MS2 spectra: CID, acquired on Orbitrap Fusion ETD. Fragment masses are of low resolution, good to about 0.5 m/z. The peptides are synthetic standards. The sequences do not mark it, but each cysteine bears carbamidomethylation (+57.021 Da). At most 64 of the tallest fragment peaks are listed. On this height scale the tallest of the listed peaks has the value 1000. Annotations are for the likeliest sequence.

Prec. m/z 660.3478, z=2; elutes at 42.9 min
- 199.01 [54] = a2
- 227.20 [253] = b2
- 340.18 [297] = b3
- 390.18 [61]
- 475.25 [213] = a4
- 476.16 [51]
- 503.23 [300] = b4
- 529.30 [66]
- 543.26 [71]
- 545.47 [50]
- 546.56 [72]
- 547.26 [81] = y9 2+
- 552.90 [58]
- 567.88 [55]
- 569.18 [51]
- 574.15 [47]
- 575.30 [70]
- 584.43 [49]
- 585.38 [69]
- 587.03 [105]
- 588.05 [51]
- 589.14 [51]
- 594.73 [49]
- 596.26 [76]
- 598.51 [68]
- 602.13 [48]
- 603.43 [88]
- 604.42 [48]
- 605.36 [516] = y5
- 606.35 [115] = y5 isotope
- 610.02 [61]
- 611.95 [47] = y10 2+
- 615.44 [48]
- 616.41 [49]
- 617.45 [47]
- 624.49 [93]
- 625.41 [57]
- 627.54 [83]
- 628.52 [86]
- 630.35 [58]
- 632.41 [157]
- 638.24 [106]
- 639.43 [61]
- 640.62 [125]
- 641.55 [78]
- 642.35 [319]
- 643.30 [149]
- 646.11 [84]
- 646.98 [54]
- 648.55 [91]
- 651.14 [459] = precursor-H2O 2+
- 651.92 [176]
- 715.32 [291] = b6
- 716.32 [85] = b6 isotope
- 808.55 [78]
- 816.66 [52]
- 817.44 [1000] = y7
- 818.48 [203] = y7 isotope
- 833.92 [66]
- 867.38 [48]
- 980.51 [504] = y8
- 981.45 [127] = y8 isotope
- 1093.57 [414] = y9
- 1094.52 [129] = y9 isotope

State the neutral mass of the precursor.
1318.681 Da, from (m/z − 1.00728) × 2.

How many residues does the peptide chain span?
11 residues.

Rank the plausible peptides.
PEIYPDPLTFK (0.99)

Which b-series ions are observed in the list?
b2, b3, b4 and b6.

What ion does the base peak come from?
The ion observed at m/z 817.44 is y7. It represents the last 7 residues (PDPLTFK), charge 1+.